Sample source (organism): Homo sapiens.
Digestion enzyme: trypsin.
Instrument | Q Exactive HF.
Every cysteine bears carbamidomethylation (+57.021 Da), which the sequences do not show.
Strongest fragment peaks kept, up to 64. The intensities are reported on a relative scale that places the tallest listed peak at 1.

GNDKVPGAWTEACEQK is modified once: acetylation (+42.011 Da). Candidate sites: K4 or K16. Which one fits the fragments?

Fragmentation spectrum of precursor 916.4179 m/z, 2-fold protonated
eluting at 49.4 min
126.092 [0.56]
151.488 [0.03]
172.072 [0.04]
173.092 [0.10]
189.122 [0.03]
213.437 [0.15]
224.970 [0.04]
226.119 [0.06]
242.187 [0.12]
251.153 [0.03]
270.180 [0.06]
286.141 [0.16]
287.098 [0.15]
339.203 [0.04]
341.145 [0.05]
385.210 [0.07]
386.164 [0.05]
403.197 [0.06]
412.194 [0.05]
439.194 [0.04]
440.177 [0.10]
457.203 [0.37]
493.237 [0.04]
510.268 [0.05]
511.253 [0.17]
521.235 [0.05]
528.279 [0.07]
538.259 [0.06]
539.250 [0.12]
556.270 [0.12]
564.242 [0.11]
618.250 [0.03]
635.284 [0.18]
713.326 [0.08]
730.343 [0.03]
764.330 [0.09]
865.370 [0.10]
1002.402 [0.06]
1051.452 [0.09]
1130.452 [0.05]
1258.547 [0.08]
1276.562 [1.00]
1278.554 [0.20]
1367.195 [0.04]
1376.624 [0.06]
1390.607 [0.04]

It is on K4, making the peptide GNDK[Acetyl]VPGAWTEACEQK. ion(s): b4 at 457.203, y5 at 635.284 and y11 at 1276.562 | fits: K4 | does not fit: K16.

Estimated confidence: very high
Interpreted peaks: y11 at 1276.562 | immonium K(ac)-17 at 126.092 | b4 at 457.203 | y5 at 635.284 | int DK[Acetyl] at 286.141 | b3 at 287.098 | int K[Acetyl]V-28 at 242.187 | b5-17 at 539.250 | b5 at 556.270 | y4 at 564.242 | b4-17 at 440.177 | y7 at 865.370 | y8 at 1051.452 | y6 at 764.330 | y11-18 at 1258.547 | int DK[Acetyl]V at 385.210 | a5 at 528.279 | int PGA at 226.119 | b5-18 at 538.259 | int K[Acetyl]V at 270.180 | b4-18 at 439.194 | b2 at 172.072 | y5-17 at 618.250